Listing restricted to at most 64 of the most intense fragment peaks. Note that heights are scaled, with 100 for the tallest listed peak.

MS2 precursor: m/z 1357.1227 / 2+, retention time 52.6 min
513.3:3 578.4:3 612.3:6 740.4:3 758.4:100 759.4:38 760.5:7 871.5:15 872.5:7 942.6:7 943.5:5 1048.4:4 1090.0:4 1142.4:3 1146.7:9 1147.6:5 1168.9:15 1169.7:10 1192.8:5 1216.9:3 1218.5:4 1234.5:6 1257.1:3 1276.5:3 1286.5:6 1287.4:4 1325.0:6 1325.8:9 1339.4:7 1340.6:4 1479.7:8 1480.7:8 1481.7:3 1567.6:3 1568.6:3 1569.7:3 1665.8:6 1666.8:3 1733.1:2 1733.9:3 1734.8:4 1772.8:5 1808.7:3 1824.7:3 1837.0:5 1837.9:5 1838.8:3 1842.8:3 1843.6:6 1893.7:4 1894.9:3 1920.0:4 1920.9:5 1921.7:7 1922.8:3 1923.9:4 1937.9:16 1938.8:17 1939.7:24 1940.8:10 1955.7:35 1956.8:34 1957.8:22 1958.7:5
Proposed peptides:
- SNQTSGQSSGNSVEGM(+15.99)GFAIPSNDVVK [0.90]
Elemental formula: C110H177N33O45S | Calculated mass: 2712.2297 Da | From protein: Serine protease (QP229_06205, A0AAW3HT93) | Protein positions: 260-286 | Peptide ends: one end was not made by the enzyme
Interpreted peaks: 758.4 = y7, 759.4 = y7 13C, 1955.7 = b20, 1956.8 = b20 13C, 1937.9 = b20-H2O, 871.5 = y8, 1146.7 = y11, 1479.7 = y14, 1480.7 = y14 13C, 872.5 = y8 13C, 942.6 = y9, 1234.5 = b13, 1665.8 = y16, 943.5 = y9 13C, 1192.8 = y24^2, 1837.0 = y18, 1837.9 = y18 13C, 1147.6 = y11 13C, 1048.4 = b11, 1923.9 = y19, 1824.7 = b19-H2O, 1842.8 = b19, 1567.6 = b16, 1666.8 = y16 13C, 1568.6 = b16 13C

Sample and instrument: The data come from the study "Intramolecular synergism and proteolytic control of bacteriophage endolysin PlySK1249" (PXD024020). Species listed for the study: Streptococcus agalactiae FSL S3-026 and Streptococcus dysgalactiae subsp. equisimilis SK1249. Digestion was done with trypsin. Fragment tolerance: 0.5 m/z.